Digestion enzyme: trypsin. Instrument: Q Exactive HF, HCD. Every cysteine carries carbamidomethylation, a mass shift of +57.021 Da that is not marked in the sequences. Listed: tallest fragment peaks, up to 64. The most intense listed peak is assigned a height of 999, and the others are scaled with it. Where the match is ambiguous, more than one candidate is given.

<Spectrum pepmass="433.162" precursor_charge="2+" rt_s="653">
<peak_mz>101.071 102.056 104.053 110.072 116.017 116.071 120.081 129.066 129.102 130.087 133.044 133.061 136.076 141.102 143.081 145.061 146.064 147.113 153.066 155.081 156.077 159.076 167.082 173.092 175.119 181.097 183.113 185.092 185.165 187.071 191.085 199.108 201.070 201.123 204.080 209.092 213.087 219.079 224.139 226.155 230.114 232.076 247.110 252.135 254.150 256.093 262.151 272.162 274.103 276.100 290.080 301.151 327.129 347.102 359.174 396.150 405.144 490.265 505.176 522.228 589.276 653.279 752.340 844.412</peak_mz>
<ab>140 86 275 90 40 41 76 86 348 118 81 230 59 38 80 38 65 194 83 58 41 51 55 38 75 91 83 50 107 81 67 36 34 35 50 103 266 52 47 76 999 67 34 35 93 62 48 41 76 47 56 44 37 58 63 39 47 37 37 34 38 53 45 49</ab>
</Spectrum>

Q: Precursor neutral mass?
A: 864.309 Da, from (m/z − 1.00728) × 2.

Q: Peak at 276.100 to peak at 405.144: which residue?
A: The spacing comes out at 129.044. That corresponds to glutamate (E), residue mass 129.043.

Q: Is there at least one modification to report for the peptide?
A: No, there is none to report.

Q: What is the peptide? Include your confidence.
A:
1) MSGECAPN, confident, 99%

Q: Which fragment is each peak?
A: {"133.061": "y1", "230.114": "y2", "301.151": "y3", "219.079": "b2", "276.100": "b3", "405.144": "b4", "213.087": "y2-NH3", "201.070": "b2-H2O", "191.085": "a2", "256.093": "int(SGE-H2O)", "274.103": "int(SGE)", "347.102": "int(GEC)", "102.056": "imm(E)", "104.053": "imm(M)", "133.044": "imm(C(cam))"}

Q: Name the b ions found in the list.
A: b2, b3 and b4.